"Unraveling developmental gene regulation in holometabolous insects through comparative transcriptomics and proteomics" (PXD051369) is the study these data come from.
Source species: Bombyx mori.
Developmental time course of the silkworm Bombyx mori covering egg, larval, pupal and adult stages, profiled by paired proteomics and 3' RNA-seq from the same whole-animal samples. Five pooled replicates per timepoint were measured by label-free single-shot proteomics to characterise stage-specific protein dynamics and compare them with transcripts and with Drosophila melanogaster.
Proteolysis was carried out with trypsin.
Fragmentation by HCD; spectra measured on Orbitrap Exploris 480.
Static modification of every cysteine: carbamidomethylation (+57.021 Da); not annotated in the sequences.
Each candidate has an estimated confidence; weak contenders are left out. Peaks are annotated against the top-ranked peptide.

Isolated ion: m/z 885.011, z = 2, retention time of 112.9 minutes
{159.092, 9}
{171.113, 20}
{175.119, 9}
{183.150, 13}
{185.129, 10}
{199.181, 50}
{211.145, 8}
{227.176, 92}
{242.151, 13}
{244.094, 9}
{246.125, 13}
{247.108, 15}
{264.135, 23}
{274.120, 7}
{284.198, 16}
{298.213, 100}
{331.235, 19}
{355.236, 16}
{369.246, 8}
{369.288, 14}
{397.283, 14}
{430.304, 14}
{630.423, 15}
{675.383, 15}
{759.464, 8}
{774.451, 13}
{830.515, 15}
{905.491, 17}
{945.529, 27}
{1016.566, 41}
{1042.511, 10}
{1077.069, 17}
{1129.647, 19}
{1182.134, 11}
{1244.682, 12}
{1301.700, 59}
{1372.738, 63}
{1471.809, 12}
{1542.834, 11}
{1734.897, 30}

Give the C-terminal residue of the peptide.
That is lysine (K).

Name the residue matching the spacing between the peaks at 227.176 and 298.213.
The spacing comes out at 71.037. That corresponds to alanine (A), residue mass 71.037.

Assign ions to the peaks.
- 298.213: b3
- 227.176: b2
- 1372.738: y14
- 1301.700: y13
- 199.181: a2
- 1016.566: y10
- 945.529: y9
- 171.113: int(AV)
- 1129.647: y11
- 331.235: y3
- 355.236: int(LAVA)
- 284.198: int(LAV)
- 630.423: y6
- 369.288: a4
- 397.283: b4
- 430.304: y4
- 242.151: int(AVA)
- 1244.682: y12
- 1471.809: y15
- 1542.834: y16
- 185.129: int(LA)
- 244.094: int(AGD)
- 759.464: y7

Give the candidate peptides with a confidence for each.
LLAVAGDLADAESLVALK, probability 0.99
Likely co-fragmented peptide: QYPIPALHPNLYDNIMVSISAAAR (3+), giving y1 175.119, y7 675.383, y8 774.451, y9 905.491, y16 1734.897